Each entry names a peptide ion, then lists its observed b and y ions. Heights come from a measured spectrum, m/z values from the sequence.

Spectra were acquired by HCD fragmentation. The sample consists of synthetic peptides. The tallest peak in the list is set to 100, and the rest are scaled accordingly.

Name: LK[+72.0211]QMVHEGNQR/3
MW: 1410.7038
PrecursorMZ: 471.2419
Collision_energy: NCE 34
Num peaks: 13
175.119 60 y1
314.207 22 b2
370.675 57 y6^2
417.220 9 y3
420.210 11 y7^2
442.266 11 b3
474.242 74 y4
573.307 8 b4
603.284 100 y5
649.817 29 y10^2
740.343 83 y6
839.412 55 y7
970.452 36 y8

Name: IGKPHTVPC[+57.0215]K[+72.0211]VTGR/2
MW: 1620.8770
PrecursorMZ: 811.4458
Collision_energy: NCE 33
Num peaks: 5
175.119 100 y1
396.261 84 b4
533.319 75 b5
733.436 84 b7
754.904 84 y13^2

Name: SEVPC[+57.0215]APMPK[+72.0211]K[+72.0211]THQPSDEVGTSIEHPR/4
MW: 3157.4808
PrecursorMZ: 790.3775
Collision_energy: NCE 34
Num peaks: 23
175.119 13 y1
217.082 57 b2
272.172 18 y2
316.150 8 b3
369.698 4 y6^2
409.231 11 y3
448.733 6 y8^2
538.273 15 y4
651.357 13 y5
712.344 6 y13^2
738.389 13 y6
839.080 8 y21^3
839.437 12 y7
896.458 35 y8
981.476 100 y25^3
995.527 6 y9
1124.569 9 y10
1144.069 32 y19^2
1209.589 6 y20^2
1239.596 10 y11
1258.116 18 y21^2
1293.635 8 y22^2
1423.681 24 y13

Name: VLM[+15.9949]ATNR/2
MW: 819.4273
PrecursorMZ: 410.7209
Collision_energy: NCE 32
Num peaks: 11
175.119 19 y1
213.160 35 b2
289.162 4 y2
304.645 7 y5^2
360.195 8 b3
361.187 33 y6^2
390.210 7 y3
431.232 1 b4
461.247 53 y4
608.282 100 y5
721.366 13 y6

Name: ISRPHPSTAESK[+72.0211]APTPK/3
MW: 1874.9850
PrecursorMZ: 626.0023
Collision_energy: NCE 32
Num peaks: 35
147.113 14 y1
201.123 1 b2
244.166 37 y2
296.172 5 b5^2
344.698 5 b6^2
357.224 11 b3
388.214 16 b7^2
438.738 9 b8^2
442.266 17 y4
465.251 9 y8^2
474.257 4 b9^2
513.303 12 y5
538.778 11 b10^2
551.293 1 y10^2
582.294 6 b11^2
591.336 100 b5
643.335 27 y12^2
682.352 4 b12^2
688.389 1 b6
713.419 8 y6
717.870 19 b13^2
760.391 1 y14^2
775.421 3 b7
800.451 13 y7
816.921 5 b15^2
865.447 3 b16^2
881.958 6 y16^2
929.494 22 y8
947.506 4 b9
1000.531 17 y9
1076.548 1 b10
1101.579 6 y10
1163.580 3 b11
1188.611 1 y11
1434.734 2 b13

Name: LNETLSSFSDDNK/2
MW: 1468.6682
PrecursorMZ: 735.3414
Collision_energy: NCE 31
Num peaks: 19
147.113 57 y1
228.134 95 b2
261.156 38 y2
357.177 34 b3
376.183 21 y3
458.225 20 b4
491.210 21 y4
557.257 8 y10^2
571.309 11 b5
578.242 42 y5
678.799 5 y12^2
725.310 32 y6
745.373 3 b7
812.342 38 y7
899.374 100 y8
1012.458 49 y9
1113.506 34 y10
1242.548 29 y11
1356.591 6 y12

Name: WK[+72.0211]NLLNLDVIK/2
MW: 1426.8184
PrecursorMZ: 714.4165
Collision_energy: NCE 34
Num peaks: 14
147.113 37 y1
260.197 21 y2
359.265 15 y3
387.203 49 b2
474.292 24 y4
501.246 21 b3
587.376 15 y5
614.330 10 b4
701.419 34 y6
727.414 5 b5
814.503 52 y7
927.587 29 y8
1041.630 100 y9
1241.746 31 y10

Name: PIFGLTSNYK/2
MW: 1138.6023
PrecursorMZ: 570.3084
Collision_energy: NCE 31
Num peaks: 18
147.113 14 y1
211.144 63 b2
310.176 7 y2
358.213 11 b3
363.195 1 y6^2
415.234 5 b4
424.219 14 y3
465.240 1 y8^2
511.251 16 y4
521.782 1 y9^2
528.318 5 b5
612.299 17 y5
629.366 4 b6
716.398 1 b7
725.383 8 y6
782.404 33 y7
929.473 100 y8
1042.557 15 y9

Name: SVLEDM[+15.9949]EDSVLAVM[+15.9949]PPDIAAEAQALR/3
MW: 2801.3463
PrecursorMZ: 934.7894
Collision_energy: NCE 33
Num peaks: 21
175.119 16 y1
187.108 14 b2
300.192 7 b3
359.240 5 y3
429.234 5 b4
558.336 5 y5
577.812 6 y11^2
626.338 98 y12^2
687.378 5 y6
758.416 13 y7
829.453 22 y8
934.501 11 y18^2
935.366 15 b8
942.537 14 y9
1022.398 7 b9
1057.564 11 y10
1121.467 17 b10
1154.616 29 y11
1234.551 5 b11
1251.669 100 y12
1398.705 8 y13

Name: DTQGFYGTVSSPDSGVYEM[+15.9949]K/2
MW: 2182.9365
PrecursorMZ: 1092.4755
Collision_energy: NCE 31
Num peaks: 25
147.113 8 y1
217.082 10 b2
294.148 34 y2
345.140 16 b3
402.162 55 b4
423.191 42 y3
549.230 20 b5
586.254 52 y4
712.294 21 b6
742.344 8 y6
769.315 23 b7
829.376 36 y7
870.363 3 b8
944.403 17 y8
969.431 5 b9
1034.962 10 y19^2
1041.456 100 y9
1056.463 2 b10
1128.488 17 y10
1215.520 83 y11
1314.588 34 y12
1415.636 7 y13
1472.657 10 y14
1598.697 2 b16
1635.721 23 y15

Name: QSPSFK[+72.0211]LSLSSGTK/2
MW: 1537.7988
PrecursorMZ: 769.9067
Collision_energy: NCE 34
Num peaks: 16
147.113 31 y1
216.098 30 b2
248.160 9 y2
305.182 22 y3
392.214 25 y4
479.246 41 y5
570.319 6 y10^2
592.330 26 y6
662.361 45 y12^2
679.362 100 y7
792.446 91 y8
992.562 54 y9
1139.631 37 y10
1226.663 32 y11
1323.715 69 y12
1410.747 8 y13